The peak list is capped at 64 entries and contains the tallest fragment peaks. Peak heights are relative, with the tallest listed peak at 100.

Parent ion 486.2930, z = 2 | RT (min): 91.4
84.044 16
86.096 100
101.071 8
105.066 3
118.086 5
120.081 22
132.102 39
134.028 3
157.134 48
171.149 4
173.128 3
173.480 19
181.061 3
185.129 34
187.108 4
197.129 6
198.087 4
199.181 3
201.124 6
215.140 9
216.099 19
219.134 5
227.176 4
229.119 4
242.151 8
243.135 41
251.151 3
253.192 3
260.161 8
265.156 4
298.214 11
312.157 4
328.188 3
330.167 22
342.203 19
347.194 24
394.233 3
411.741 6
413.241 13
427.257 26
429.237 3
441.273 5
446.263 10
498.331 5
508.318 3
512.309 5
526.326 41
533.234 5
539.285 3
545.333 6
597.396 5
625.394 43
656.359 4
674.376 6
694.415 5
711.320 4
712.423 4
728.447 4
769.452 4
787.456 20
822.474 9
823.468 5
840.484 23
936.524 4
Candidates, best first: {"AIIEVVSQL": "99%"}
Formula: C44H78N10O14 | Calculated mass: 970.5699 Da | Matched intensity: 82% | Bonds covered: 7 of 8 | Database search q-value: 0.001 | Protein: FIGNL1-interacting regulator of recombination and mitosis (FIRRM, Q9NSG2) | Order not fixed by the main ion series: A1-I2
Assigned peaks: 86.096 (L/I immonium) | 157.134 (a2) | 625.394 (b6) | 243.135 (y2-NH3) | 526.326 (b5) | 132.102 (y1) | 185.129 (b2) | 427.257 (b4) | 347.194 (y3) | 840.484 (b8) | 330.167 (y3-NH3) | 787.456 (y7) | 342.203 (int. IEV) | 216.099 (int. SQ) | 84.044 (E-H2O immonium) | 298.214 (b3) | 446.263 (y4) | 822.474 (b8-H2O) | 242.151 (y2-H2O) | 101.071 (Q immonium) | 260.161 (y2) | 674.376 (y6) | 201.124 (int. EV-CO) | 545.333 (y5) | 597.396 (a6) | 498.331 (a5) | 694.415 (b7-H2O) | 441.273 (int. IEVV) | 227.176 (int. II) | 187.108 (int. VS) | 229.119 (int. EV) | 198.087 (int. SQ-H2O) | 712.423 (b7) | 769.452 (y7-H2O) | 656.359 (y6-H2O) | 508.318 (b5-H2O) | 328.188 (int. EVV) | 199.181 (int. II-CO) | 429.237 (y4-NH3)

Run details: The sample was taken from Homo sapiens. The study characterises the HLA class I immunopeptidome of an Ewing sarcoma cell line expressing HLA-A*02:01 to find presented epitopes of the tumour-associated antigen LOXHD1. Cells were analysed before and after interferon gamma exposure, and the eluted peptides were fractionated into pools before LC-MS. Experimental condition: run type: fraction series; strain: SK-N-MC expressing HLA-A*02:01; material: cells; health: Ewing sarcoma; treatment: untreated; extract: HLA class I peptides (bb7.2 immunoprecipitation); fraction: 9. No protease step here; the peptides were measured undigested. Instrument used: Orbitrap Fusion.